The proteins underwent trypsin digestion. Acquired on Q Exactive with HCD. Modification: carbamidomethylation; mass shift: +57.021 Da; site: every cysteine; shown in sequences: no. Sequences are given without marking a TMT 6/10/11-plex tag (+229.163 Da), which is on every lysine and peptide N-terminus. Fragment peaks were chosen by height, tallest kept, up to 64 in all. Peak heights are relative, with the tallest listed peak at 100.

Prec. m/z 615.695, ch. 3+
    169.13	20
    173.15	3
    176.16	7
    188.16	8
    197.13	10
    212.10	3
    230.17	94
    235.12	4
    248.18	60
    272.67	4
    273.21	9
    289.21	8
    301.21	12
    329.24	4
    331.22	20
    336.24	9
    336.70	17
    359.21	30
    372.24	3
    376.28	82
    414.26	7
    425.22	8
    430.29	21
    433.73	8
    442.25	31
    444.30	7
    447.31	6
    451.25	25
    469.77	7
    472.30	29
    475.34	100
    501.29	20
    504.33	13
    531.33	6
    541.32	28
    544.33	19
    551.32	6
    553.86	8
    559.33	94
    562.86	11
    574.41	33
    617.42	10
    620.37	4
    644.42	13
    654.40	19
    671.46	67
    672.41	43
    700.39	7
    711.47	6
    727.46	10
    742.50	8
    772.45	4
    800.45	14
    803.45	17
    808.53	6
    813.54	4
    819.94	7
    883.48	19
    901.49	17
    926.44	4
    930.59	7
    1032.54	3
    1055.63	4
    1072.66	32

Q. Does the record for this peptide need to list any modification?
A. Modifications to report: none.

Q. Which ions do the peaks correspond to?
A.
mz,ion
376.28,y1 +K
475.34,y2 +V
574.41,y3 +V
671.46,y4 +P
336.24,y4++
742.50,y5 +A
813.54,y6 +A
331.22,b1 +T
430.29,b2 +V
544.33,b3 +N
800.45,b5 +QQ
901.49,b6 +T
1032.54,b7 +M
883.48,b6-H2O
772.45,a5
230.17,tag ion

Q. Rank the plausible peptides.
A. TVNQQTMAAPVVK, probability 99%

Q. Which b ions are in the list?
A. b1, b2, b3, b5, b6 and b7.

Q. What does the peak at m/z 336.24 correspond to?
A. That peak, m/z 336.24, is y4++: the last 4 residues (PVVK), charge 2+.

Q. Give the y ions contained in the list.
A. y1, y2, y3, y4, y5 and y6.

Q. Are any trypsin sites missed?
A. The peptide contains none.